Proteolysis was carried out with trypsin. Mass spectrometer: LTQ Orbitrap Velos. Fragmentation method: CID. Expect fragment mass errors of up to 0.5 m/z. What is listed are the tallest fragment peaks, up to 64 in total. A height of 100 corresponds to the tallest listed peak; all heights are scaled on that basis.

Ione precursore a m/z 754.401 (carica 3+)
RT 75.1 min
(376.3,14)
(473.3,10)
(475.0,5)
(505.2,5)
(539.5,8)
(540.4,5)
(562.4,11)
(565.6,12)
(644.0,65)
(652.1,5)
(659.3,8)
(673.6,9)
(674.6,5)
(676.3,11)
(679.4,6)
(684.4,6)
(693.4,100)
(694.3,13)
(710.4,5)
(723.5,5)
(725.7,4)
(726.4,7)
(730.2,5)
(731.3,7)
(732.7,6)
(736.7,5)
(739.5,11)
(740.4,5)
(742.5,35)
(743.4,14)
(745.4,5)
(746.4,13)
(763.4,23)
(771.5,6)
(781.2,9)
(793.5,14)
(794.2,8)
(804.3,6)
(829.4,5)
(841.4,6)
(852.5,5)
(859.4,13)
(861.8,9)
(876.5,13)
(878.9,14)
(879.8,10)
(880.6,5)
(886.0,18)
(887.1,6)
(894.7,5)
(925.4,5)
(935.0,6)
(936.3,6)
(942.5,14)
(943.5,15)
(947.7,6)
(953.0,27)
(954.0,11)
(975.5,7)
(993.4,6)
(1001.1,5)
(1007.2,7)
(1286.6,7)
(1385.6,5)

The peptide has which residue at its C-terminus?
Lysine, written K.

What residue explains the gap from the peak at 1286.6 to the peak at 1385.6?
With a residue mass of 99.1, valine (V) matches the gap of 99.0.

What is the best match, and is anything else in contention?
#1 [TMT6plex]-SGTNC[Nethylmaleimide]LENLVISNGEK[TMT6plex] (99%)

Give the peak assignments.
{"376.3": "y(1) +K[TMT6plex]", "505.2": "y(2) +E", "562.4": "y(3) +G", "676.3": "y(4) +N", "763.4": "y(5) +S", "876.5": "y(6) +I", "975.5": "y(7) +V", "1286.6": "b(9)", "644.0": "b(9)++", "1385.6": "b(10) +V", "693.4": "b(10)++", "793.5": "b(12)++ +IS", "878.9": "b(14)++ +NG", "943.5": "b(15)++ +E", "659.3": "y(4)-NH3", "745.4": "y(5)-H2O", "746.4": "y(5)-NH3", "859.4": "y(6)-NH3", "684.4": "b(10)-H2O++", "841.4": "b(13)-H2O++"}